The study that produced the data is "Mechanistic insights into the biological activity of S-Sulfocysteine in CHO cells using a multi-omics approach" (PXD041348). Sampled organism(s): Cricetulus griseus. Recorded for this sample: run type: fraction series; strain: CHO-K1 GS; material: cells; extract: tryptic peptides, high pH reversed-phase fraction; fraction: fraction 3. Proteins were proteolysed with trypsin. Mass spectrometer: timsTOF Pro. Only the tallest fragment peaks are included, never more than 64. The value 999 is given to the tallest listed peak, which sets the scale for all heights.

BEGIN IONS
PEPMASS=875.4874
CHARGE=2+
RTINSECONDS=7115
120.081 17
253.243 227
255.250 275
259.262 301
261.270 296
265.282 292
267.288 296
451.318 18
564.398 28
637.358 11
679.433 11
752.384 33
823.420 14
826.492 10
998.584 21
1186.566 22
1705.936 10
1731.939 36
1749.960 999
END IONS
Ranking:
* (tmtpro)-FANDATFDIK(tmtpro)	90%
Monoisotopic mass: 1748.9594 Da
Error: +0.5 ppm
Bonds covered: 7 of 9
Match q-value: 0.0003
Protein's organism: Cricetulus griseus
Measured neutral mass: 1748.960 Da
Peptide ends: one end was not made by the enzyme
Order taken from the database: F1-N3
Interpreted peaks: Imm-F at 120.081; y1 at 451.318; y2 at 564.398; b3 at 637.358; y3 at 679.433; b4 at 752.384; b5 at 823.420; y4 at 826.492; y6 at 998.584; b8 at 1186.566; precursor at 1749.960